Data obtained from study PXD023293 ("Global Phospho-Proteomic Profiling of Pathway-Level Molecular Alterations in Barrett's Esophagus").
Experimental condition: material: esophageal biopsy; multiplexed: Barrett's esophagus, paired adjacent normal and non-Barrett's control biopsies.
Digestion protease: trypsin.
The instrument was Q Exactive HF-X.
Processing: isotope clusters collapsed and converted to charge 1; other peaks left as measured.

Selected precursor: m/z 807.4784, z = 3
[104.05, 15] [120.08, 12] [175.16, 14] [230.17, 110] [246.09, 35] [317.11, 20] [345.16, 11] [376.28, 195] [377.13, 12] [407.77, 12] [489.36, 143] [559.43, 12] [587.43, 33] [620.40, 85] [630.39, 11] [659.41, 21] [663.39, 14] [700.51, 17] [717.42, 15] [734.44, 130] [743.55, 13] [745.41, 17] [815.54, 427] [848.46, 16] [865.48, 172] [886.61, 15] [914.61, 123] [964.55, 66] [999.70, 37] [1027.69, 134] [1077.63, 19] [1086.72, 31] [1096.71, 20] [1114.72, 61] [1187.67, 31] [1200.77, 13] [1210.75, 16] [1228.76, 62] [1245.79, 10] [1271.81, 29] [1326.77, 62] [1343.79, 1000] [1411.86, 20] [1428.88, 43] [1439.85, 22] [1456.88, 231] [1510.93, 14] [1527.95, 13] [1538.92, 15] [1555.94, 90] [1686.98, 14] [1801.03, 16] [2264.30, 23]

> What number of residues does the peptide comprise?
A total of 15 residues.

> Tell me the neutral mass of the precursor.
2419.413 Da [(m/z − 1.00728) × 3].

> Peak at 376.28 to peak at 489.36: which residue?
The gap comes to 113.08. The residue that fits is leucine or isoleucine (L/I), residue mass 113.08.

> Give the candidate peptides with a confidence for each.
  [TMT6plex]-K[TMT6plex]LDVLSNDLVMNMLK[TMT6plex] (confidence 0.99)

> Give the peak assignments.
mz,ion
104.05,imm(M)
230.17,cleaved tag
246.09,int. MN
317.11,int. SND
345.16,int. VMN
376.28,y1
377.13,int. MNM
489.36,y2
559.43,a1
587.43,b1
620.40,y3
663.39,b8-H2O 2+
700.51,b2
717.42,y4-NH3
734.44,y4
815.54,b3
848.46,y5-NH3
865.48,y5
886.61,a4
914.61,b4
964.55,y6
999.70,a5
1027.69,b5
1077.63,y7
1086.72,a6
1096.71,b6-H2O
1114.72,b6
1200.77,a7
1210.75,b7-H2O
1228.76,b7
1326.77,b8-NH3
1343.79,b8
1428.88,a9
1439.85,b9-NH3
1456.88,b9
1527.95,a10
1538.92,b10-NH3
1555.94,b10
1686.98,b11
1801.03,b12

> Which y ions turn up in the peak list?
y1, y2, y3, y4, y5, y6 and y7.